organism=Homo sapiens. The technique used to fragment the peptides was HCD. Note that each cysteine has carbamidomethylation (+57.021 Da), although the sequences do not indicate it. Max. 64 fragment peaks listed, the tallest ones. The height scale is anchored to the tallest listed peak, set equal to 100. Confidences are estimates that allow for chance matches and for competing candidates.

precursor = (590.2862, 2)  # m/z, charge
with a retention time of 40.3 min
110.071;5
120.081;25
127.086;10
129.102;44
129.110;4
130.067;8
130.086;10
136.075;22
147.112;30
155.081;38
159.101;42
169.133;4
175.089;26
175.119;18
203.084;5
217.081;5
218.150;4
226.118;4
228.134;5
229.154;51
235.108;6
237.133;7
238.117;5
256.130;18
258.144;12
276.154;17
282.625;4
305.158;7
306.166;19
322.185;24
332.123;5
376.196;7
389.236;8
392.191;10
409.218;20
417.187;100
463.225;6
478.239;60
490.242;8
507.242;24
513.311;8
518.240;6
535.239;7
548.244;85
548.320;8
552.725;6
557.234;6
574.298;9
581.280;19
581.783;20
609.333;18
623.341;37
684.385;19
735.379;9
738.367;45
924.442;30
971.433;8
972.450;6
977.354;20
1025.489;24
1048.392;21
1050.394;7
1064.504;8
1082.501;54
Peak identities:
147.112,y1
276.154,y2
389.236,y3
623.341,y5
738.367,y6
924.442,y7
1025.489,y8
1082.501,y9
155.081,b2
256.130,b3
557.234,b5
129.102,y1-H2O
130.086,y1-NH3
258.144,y2-H2O
1064.504,y9-H2O
238.117,b3-H2O
127.086,a2
228.134,a3
581.280,prec-H2O 2+
120.081,immonium F
581.783,prec-H2O 2+ M+1
Candidates:
* PGTWDSFLEK, probability 99%
Modified residues: none | Chemical formula: C55H78N12O17 | Observed mass: 1178.558 Da | Residues whose order the peaks leave open: S6-F7